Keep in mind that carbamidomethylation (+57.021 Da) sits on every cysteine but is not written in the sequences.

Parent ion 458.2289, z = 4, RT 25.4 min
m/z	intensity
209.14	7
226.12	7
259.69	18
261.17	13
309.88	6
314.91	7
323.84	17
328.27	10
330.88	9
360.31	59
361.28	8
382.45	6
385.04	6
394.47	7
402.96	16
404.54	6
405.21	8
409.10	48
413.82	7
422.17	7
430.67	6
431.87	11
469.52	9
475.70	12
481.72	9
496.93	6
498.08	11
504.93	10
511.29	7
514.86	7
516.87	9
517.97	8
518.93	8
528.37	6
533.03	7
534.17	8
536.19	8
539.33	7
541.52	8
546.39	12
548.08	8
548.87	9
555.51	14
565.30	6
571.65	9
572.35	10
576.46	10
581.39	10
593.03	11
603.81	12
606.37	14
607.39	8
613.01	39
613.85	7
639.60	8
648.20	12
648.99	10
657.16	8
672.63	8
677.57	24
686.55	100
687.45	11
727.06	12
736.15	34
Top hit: HAHGDQYKATDFVVNK
Conf.: 0.99
Mods: none
Formula: C81H120N24O25
Calculated mass: 1828.8856 Da
Bonds covered: 11 of 15
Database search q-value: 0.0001
Measured neutral mass: 1828.886 Da
Order taken from the database: H1-A2, H3-D5, N15-K16
Annotated peaks: 209.14 [b2], 259.69 [b5++], 261.17 [y2], 323.84 [b6++], 360.31 [y3], 361.28 [y3 isotope], 405.21 [b7++], 409.10 [b11+++], 469.52 [b8++], 504.93 [b9++], 511.29 [y9++], 555.51 [b10++], 593.03 [y10++], 606.37 [y5], 613.01 [b11++], 657.16 [y11++], 686.55 [b12++], 736.15 [b13++]

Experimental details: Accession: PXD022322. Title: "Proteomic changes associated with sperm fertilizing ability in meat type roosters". Organism of origin: Gallus gallus. Sperm proteins separated by SDS-PAGE, gel slices reduced, alkylated, trypsin digested; nanoLC (C18, 90 min gradient) on LTQ Orbitrap Velos, positive DDA, CID, triplicate injections. Experimental condition: material: spermatozoa. Proteins were proteolysed with trypsin. These spectra were measured on LTQ Orbitrap Velos. MS2 resolution: low (0.5 m/z tolerance).